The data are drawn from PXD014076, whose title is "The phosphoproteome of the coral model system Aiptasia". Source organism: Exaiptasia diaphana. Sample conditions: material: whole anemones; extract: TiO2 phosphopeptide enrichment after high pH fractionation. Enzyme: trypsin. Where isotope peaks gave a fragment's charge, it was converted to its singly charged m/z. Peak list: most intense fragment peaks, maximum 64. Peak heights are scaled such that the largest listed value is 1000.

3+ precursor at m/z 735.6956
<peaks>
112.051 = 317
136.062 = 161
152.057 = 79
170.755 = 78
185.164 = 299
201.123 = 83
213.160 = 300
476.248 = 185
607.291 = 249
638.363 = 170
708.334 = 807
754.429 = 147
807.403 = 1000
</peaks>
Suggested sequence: LVVEEAINDDNSVVTMSQNK
Probability: 90%
Other contenders: none found
Mods: none | Chemical formula: C91H153N25O36S | Calculated mass: 2204.0631 Da | Precursor error: +0.9 ppm | Matched intensity: 79% | Protein: vesicle-fusing ATPase (A0A913WZ50) | Residues: 21-40 | Taxon: Exaiptasia diaphana
Explained peaks:
| m/z | ion |
|---|---|
| 185.164 | a2 |
| 201.123 | int(VT) |
| 213.160 | b2 |
| 476.248 | y4 |
| 607.291 | y5 |
| 708.334 | y6 |
| 754.429 | b7 |
| 807.403 | y7 |